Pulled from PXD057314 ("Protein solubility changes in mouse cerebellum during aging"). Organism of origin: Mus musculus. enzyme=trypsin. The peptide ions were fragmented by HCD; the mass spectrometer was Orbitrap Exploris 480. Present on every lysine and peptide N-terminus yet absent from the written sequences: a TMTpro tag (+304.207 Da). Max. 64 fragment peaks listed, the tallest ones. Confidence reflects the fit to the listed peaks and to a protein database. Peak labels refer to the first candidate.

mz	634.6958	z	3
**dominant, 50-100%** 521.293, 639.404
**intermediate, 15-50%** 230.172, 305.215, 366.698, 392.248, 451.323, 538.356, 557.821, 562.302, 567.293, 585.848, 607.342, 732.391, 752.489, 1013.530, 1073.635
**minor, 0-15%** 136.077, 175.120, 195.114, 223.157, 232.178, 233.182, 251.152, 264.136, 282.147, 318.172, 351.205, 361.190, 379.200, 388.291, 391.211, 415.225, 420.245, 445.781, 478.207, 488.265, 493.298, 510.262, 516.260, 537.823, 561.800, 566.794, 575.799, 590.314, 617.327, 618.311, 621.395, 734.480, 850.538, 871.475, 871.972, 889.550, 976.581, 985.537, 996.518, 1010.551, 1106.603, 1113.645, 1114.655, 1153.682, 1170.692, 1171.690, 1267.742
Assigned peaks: 451.32 y1 +K, 538.36 y2 +S, 639.40 y3 +T, 752.49 y4 +L, 889.55 y5 +H, 976.58 y6 +S, 1073.64 y7 +P, 1170.69 y8 +P, 585.85 y8++, 1267.74 y9 +P, 392.25 b1 +S, 521.29 b2 +E, 732.39 b4 +NP, 1013.53 b7 +PPS, 575.80 b8++ +H, 621.40 y3-H2O, 734.48 y4-H2O, 617.33 b3-H2O, 618.31 b3-NH3, 566.79 b8-H2O++, 493.30 a2, 607.34 a3, 985.54 a7, 195.11 internal PP, 223.16 internal HL-CO, 251.15 internal HL, 264.14 internal PPS-H2O, 282.15 internal PPS, 379.20 internal PPPS, 516.26 internal PPPSH, 305.22 cleaved tag, 1171.69 y8 M+1
Candidates:
  SENPPPSHLTSK 0.99
PTMs: only the fixed ones
Molecular formula: C71[13C]14H138N18[15N]4O26
Precursor mass error: +8.0 ppm
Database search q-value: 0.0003
Precursor neutral mass: 1901.066 Da
Residues whose order the peaks leave open: none